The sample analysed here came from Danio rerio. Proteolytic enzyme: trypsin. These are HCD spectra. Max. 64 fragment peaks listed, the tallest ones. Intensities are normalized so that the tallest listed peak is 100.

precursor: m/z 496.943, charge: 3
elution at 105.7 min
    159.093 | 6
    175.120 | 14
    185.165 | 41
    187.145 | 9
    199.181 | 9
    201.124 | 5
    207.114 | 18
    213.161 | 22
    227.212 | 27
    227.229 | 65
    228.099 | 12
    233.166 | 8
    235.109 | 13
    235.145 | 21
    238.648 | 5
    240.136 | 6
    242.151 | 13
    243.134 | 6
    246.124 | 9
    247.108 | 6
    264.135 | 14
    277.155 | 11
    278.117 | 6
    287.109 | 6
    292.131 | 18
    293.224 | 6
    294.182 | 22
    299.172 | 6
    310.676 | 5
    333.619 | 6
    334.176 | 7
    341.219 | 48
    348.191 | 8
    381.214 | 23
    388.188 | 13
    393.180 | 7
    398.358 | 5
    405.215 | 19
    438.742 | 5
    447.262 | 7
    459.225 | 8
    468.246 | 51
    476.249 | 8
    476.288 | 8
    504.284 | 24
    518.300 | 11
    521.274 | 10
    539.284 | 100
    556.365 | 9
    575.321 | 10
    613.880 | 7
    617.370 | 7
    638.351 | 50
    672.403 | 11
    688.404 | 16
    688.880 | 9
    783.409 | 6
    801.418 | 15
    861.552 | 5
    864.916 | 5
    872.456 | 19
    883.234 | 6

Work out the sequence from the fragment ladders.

A precursor at m/z 496.943 with charge 3+ means a neutral mass of 1487.807 Da.

Starting from water plus a proton (19.018), the y series reads from the C-terminus:
y2 294.182: +275.164 = possibly F + K (order not shown)
y3 381.214: +87.032 = S
y4 468.246: +87.032 = S
y5 539.284: +71.038 = A
y6 638.351: +99.067 = V
y7 801.418: +163.067 = Y
y8 872.456: +71.038 = A
The last y ion falls 616.36 short of MH+, which corresponds to a gap of unknown composition

b series | from N-terminus | start H+ (1.007):
b2 213.161: +212.154 = possibly L/I + V (order not shown)
b3 341.219: +128.058 = Q
b4 504.284: +163.065 = Y
b5 617.370: +113.086 = L/I
b6 688.404: +71.034 = A

Combined: <gap 212.154>QYLAYVASS<gap 275.164>. These steps give only the mass of each gap. Any L could be I.

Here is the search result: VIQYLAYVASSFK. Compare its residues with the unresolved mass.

VI accounts for the 212.154 gap (calc. 212.152).
FK accounts for the 275.164 gap (calc. 275.163).
The whole peptide comes to 1487.802 Da, against 1487.807 measured.

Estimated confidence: 0.99
Fragment assignments:
539.284	y5
468.246	y4
638.351	y6
341.219	b3
185.165	a2
504.284	b4
381.214	y3
294.182	y2
213.161	b2
872.456	y8
405.215	int. IQY
292.131	int. QY
207.114	int. AY-CO
688.404	b6
801.418	y7
264.135	int. QY-CO
242.151	int. IQ
235.109	int. AY
277.155	y2-NH3
518.300	int. IQYL
521.274	y5-H2O
348.191	int. YLA
476.249	int. QYLA
476.288	a4
447.262	int. LAYV
334.176	int. AYV
617.370	b5
393.180	int. ASSF
783.409	y7-H2O
310.676	y6-H2O++